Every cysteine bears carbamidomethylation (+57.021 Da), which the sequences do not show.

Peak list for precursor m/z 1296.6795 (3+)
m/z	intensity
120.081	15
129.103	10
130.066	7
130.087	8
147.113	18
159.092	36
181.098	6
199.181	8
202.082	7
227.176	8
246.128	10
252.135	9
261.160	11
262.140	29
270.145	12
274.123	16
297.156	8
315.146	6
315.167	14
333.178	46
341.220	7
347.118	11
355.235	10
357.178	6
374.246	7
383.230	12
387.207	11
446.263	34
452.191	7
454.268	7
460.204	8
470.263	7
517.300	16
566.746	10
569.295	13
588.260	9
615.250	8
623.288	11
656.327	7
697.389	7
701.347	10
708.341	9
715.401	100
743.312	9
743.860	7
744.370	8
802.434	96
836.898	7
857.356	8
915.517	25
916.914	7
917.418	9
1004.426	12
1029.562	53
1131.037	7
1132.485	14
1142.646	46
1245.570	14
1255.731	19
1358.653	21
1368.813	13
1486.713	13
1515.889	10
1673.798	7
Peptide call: AGGEHYQNFQLLGAWCLLNSLFLILNLSPTALADK 99%
PTMs: only the fixed ones | Precursor mass error: +2.2 ppm | Bond coverage: 25 of 34 | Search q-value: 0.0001 | Protein match: E3 ubiquitin-protein ligase UBR4 (UBR4, Q5T4S7) | Species: Homo sapiens | Precursor neutral mass: 3887.017 Da | Order taken from the database: A1-H5, L17-L21, P29-T30
Peak labels: 715.401 [y_7]; 802.434 [y_8]; 1029.562 [y_10]; 1142.646 [y_11]; 333.178 [y_3]; 159.092 [W immonium]; 446.263 [y_4]; 262.140 [y_2]; 915.517 [y_9]; 1358.653 [b_12]; 1255.731 [y_12]; 147.113 [y_1]; 517.300 [y_5]; 274.123 [internal CL]; 120.081 [F immonium]; 315.167 [y_3-H2O]; 1132.485 [b_10]; 1245.570 [b_11]; 1368.813 [y_13]; 1486.713 [b_14]; 569.295 [internal PTALAD]; 270.145 [internal PTA]; 383.230 [internal PTAL]; 1004.426 [b_9]; 261.160 [internal LF]; 623.288 [b_11++]; 387.207 [internal CLL]; 347.118 [internal WC]; 129.103 [y_1-H2O]; 566.746 [b_10++]; 355.235 [internal QLL]; 246.128 [internal CL-CO]; 1515.889 [y_14]; 743.312 [b_7]; 252.135 [internal PTA-H2O]; 708.341 [b_13++]; 917.418 [b_16++ isotope]; 227.176 [internal LL]; 460.204 [internal WCL]; 199.181 [internal LL-CO]; 857.356 [b_8]; 130.087 [y_1-NH3]; 615.250 [b_6]; 452.191 [b_5]; 454.268 [internal PTALA]; 743.860 [b_14++]; 374.246 [internal LFL]; 697.389 [y_7-H2O]; 916.914 [b_16++]; 836.898 [b_15++]; 202.082 [internal NS]; 341.220 [internal LLN]; 357.178 [internal SPTA]; 315.146 [internal GAW]

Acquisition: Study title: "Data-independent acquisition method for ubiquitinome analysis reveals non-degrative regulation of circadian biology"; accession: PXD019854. Sample source (organism): Homo sapiens. Experimental condition: strain: U2OS; material: cells; treatment: MG132 (proteasome inhibitor); dose: 10 µM; time: 4 h; medium: DMEM with 10% fetal bovine serum; extract: diGly (K-ε-GG) antibody enrichment; fraction: pool P1. The protease used was trypsin. Note that the data were acquired on Q Exactive with HCD fragmentation.